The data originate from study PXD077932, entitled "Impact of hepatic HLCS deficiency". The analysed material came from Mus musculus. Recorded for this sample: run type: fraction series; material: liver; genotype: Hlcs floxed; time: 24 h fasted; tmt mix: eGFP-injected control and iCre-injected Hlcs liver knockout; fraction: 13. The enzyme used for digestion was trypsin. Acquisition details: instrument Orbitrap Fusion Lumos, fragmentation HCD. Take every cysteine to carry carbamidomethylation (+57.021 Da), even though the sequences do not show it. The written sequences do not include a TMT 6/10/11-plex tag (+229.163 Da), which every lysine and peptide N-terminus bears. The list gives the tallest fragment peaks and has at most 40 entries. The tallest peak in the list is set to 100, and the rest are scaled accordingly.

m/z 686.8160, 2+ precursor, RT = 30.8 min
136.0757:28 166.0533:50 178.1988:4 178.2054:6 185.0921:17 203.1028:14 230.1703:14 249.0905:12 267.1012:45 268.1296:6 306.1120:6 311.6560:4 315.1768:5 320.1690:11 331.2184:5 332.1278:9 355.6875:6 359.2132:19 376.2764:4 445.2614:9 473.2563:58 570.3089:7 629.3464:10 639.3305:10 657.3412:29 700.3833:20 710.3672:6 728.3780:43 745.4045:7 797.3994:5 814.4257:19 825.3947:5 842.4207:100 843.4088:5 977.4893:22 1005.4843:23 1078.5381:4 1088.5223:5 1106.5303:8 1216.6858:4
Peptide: ENPSANYTTM[Oxidation]
Estimated confidence: secure, 99%
Molecular formula: C54[13C]4H90N13[15N]O22S; Calculated mass: 1371.6179 Da; Precursor error: -0.4 ppm; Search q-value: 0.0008; Protein match: Sulfotransferase 1 family member D1 (Sult1d1, Q3UZZ6); Protein positions: 234-243; Protein's organism: Mus musculus; Residues the ladder does not order: none
Annotated peaks: 166.0533 = y1; 267.1012 = y2; 359.2132 = b1; 473.2563 = b2; 570.3089 = b3; 657.3412 = b4; 728.3780 = b5; 842.4207 = b6; 1005.4843 = b7; 1106.5303 = b8; 203.1028 = y2-CH4SO; 249.0905 = y2-H2O; 639.3305 = b4-H2O; 710.3672 = b5-H2O; 825.3947 = b6-NH3; 1088.5223 = b8-H2O; 331.2184 = a1; 445.2614 = a2; 629.3464 = a4; 700.3833 = a5; 814.4257 = a6; 977.4893 = a7; 1078.5381 = a8; 185.0921 = internal PS; 136.0757 = Imm-Y; 230.1703 = cleaved tag